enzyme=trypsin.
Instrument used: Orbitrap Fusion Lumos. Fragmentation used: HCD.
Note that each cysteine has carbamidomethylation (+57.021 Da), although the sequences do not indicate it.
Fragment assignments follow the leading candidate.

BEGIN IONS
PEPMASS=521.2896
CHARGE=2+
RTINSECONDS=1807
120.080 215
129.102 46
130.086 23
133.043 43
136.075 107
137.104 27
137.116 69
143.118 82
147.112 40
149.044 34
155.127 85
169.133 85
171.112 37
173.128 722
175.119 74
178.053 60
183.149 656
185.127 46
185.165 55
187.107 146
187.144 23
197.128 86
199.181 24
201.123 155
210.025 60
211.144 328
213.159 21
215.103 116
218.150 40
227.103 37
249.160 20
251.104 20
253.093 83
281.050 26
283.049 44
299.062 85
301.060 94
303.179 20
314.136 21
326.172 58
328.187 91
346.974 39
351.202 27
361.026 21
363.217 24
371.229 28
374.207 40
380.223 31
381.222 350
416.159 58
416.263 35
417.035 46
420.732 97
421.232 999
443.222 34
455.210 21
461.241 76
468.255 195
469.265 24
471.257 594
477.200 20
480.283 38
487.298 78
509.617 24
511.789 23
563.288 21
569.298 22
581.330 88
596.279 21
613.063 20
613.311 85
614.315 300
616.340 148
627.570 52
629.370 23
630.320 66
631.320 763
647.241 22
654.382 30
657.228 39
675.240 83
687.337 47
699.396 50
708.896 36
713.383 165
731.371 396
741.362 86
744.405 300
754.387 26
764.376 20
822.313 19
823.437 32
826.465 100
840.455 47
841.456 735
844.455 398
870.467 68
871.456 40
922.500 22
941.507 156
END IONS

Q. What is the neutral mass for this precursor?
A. Computed: 1040.565 Da. Method: (m/z − 1.00728) × 2.

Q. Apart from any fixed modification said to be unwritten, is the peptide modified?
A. Yes, report a heavy SILAC label on K9.

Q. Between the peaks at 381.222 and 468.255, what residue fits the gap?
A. They sit 87.033 apart, and that matches serine (S) (residue mass 87.032).

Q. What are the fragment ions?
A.
ion	m/z
y1+ +K(+8.01)	155.127
y3+ +PE	381.222
y4+ +S	468.255
y5+ +Y	631.320
y6+ +I	744.405
y7+ +P	841.456
y7++	421.232
b2+ +SL	201.123
y1-H2O+	137.116
y5-H2O+	613.311
y7-H2O+	823.437
y8-NH3++	469.265
a2+	173.128
internal SPE	314.136
internal PIY	374.207
internal PIYS	461.241
internal YSPE	477.200
internal PIYSPE	687.337
immonium Y	136.075

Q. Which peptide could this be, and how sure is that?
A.
1. SLPIYSPEK(+8.01) [very strong]

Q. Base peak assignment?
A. m/z 421.232 is assigned as y7++, that is, the last 7 residues (PIYSPEK), charge 2+.

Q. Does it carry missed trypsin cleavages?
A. Missed sites: 0.

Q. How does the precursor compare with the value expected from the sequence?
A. Computed m/z 521.2890, giving +1.2 ppm error.

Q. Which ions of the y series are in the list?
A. y1, y3, y4, y5, y6 and y7.